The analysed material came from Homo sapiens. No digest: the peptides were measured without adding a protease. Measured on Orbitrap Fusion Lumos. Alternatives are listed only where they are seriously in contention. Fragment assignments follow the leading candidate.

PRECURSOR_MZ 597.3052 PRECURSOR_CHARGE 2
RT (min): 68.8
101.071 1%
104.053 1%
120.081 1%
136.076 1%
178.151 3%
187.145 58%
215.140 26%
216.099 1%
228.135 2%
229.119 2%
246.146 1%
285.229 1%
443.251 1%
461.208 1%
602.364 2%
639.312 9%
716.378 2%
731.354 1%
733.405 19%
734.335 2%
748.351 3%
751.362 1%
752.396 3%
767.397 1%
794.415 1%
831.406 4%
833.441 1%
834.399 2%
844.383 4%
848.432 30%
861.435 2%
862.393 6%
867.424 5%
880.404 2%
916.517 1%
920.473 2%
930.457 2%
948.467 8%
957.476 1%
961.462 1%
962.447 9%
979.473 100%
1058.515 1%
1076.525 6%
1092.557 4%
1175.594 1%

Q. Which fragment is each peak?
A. 101.071 = Imm-Q, 104.053 = Imm-M, 187.145 = a(2), 215.140 = b(2), 216.099 = int. SQ, 228.135 = y(2)-H2O, 229.119 = y(2)-NH3, 246.146 = y(2), 461.208 = b(4), 602.364 = y(5), 716.378 = y(6)-NH3, 733.405 = y(6), 748.351 = b(6), 831.406 = y(7)-NH3, 833.441 = a(7), 848.432 = y(7), 861.435 = b(7), 920.473 = a(8), 930.457 = b(8)-H2O, 948.467 = b(8), 961.462 = y(8)-H2O, 962.447 = y(8)-NH3, 979.473 = y(8), 1058.515 = b(9)-H2O, 1076.525 = b(9), 1092.557 = y(9)

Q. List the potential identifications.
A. TLMDMRLSQV
How sure: 0.99
Another precursor seems to contribute: TLIDLPGHESL, 2+, precursor 597.82. Ions: 443.251 = b(4), 639.312 = y(6), 752.396 = y(7), 867.424 = y(8)